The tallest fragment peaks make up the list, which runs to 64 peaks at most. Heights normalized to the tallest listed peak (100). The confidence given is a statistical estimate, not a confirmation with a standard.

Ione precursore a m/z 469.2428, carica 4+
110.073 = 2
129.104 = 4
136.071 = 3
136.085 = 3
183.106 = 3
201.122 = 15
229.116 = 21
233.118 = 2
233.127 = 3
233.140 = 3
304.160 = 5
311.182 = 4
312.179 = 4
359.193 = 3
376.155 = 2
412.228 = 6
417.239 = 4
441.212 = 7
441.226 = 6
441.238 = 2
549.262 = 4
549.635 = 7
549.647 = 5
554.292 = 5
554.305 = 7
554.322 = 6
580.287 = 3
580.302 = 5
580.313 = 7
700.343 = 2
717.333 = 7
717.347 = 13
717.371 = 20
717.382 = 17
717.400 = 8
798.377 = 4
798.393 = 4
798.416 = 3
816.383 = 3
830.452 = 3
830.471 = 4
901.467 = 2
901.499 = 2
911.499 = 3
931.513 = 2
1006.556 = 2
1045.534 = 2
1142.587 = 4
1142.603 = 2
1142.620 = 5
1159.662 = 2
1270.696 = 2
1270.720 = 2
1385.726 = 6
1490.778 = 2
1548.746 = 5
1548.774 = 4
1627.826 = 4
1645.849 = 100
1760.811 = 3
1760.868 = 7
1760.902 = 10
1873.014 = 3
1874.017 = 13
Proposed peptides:
1. IDPYDKPNTIYIERH | 0.99
Modified residues: none
Calculated monoisotopic mass: 1872.9370 Da
Mass error: +2.7 ppm
Share of listed intensity explained: 51%
Protein match: Sortilin-related receptor (SORL1, Q92673)
Protein positions: 255-269
Neutral mass: 1872.942 Da
Residues the ladder does not order: R14-H15
Labelled peaks: 312.179 y2 +RH, 441.226 y3 +E, 554.305 y4 +I, 717.371 y5 +Y, 359.193 y5++, 830.452 y6 +I, 931.513 y7 +T, 311.182 y7+++, 1045.534 y8 +N, 1142.603 y9 +P, 1270.696 y10 +K, 1385.726 y11 +D, 1548.774 y12 +Y, 1645.849 y13 +P, 1760.868 y14 +D, 229.116 b2 +ID, 700.343 y5-NH3, 1627.826 y13-H2O, 201.122 a2, 376.155 internal DPY, 110.073 immonium H

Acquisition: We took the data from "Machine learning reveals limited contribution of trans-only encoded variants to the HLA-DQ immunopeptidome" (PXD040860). The sample comes from Homo sapiens. Sample details: run type: fraction series; strain: IHW09031; material: HLA-homozygous B lymphoblastoid cells; medium: RPMI with 15% fetal bovine serum and sodium pyruvate; extract: HLA-DQ-bound peptides (SPVL3 antibody affinity eluate); fraction: RP-HPLC fraction 19. There was no protease digestion in this experiment. Data were collected on TripleTOF 5600.